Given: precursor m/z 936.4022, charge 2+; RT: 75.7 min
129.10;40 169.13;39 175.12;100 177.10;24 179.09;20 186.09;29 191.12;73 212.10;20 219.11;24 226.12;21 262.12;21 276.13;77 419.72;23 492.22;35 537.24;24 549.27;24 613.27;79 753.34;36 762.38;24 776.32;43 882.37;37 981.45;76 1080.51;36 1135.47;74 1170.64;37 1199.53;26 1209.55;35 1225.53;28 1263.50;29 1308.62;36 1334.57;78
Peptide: EDQM[Oxidation]KGAVESYQDAER - 60% or AFGFNAQTEEYGDM[Oxidation]FK picked at isotope +1 - 20% or other - 20%
Another sequence also explains some of the peaks.
Neutral mass: 1870.790 Da
Annotation under the best match: 175.12 [y1]; 537.24 [b10-18^2]; 776.32 [b7]

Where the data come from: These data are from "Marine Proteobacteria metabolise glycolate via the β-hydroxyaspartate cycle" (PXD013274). The sample was prepared from Paracoccus denitrificans PD1222. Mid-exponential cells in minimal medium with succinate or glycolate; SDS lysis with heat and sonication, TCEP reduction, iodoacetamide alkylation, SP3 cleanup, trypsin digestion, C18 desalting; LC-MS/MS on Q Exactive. Sample details: strain: PD1222; material: cells; time: mid-exponential phase; extract: SDS lysate, tryptic peptides (SP3). The protein sample was treated with trypsin for digestion. The mass spectrometer was Q Exactive.